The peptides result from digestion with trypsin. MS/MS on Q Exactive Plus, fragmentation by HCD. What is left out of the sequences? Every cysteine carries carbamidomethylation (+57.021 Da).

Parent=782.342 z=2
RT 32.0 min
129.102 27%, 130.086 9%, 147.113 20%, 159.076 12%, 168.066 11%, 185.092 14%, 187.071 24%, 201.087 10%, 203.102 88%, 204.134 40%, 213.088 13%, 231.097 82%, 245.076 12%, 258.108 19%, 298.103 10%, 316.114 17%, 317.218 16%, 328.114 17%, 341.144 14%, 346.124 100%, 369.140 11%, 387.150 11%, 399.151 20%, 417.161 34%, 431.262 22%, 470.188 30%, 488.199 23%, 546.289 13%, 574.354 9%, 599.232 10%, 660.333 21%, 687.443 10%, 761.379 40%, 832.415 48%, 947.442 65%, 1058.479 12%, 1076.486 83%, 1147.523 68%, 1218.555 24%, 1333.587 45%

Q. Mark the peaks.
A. 346.124 b3 | 203.102 a2 | 1076.486 y10 | 231.097 b2 | 1147.523 y11 | 947.442 y9 | 832.415 y8 | 1333.587 y13 | 204.134 y2 | 761.379 y7 | 417.161 b4 | 470.188 b5-H2O | 129.102 y1-H2O | 1218.555 y12 | 187.071 internal-DA | 488.199 b5 | 431.262 y4 | 660.333 y6 | 147.113 y1 | 399.151 b4-H2O | 258.108 internal-DAA | 328.114 b3-H2O | 316.114 internal-EDA | 317.218 y3 | 546.289 y5 | 213.088 b2-H2O | 245.076 internal-ED | 1058.479 y10-H2O | 159.076 internal-DA-CO | 387.150 internal-EDAA | 599.232 b6-H2O | 298.103 internal-EDA-H2O | 201.087 internal-AE | 130.086 y1-NH3

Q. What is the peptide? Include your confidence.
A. TEDAAEDATNDNLGK, 0.99

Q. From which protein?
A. Uncharacterized protein (GL50803_0015213, A8B746, Giardia intestinalis), residues 353 to 367.

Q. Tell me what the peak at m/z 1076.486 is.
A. m/z 1076.486 represents y10, namely the last 10 residues (EDATNDNLGK), charge 1+.